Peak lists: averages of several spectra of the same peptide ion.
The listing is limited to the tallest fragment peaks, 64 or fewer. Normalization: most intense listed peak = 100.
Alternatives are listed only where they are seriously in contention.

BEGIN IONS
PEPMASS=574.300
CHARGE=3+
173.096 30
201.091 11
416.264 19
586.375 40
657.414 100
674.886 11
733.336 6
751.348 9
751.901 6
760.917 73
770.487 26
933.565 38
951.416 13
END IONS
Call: AEGDAESKYLAGLGIAR (90%)
PTMs: none
Molecular formula: C74H121N21O26
Monoisotopic mass: 1719.8792 Da
Share of listed intensity explained: 96%
Order not shown by the fragments: A1-E2, G3-D4, A5-K8, G12-L13, G14-R17
What each peak is: a2 173.096, b2 201.091, y4 416.264, y6 586.375, y7 657.414, y13++ 674.886, y15-H2O++ 751.901, y15++ 760.917, y8 770.487, y9 933.565, b9 951.416

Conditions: Biological source: Zea mays. Spectra were acquired by CID fragmentation.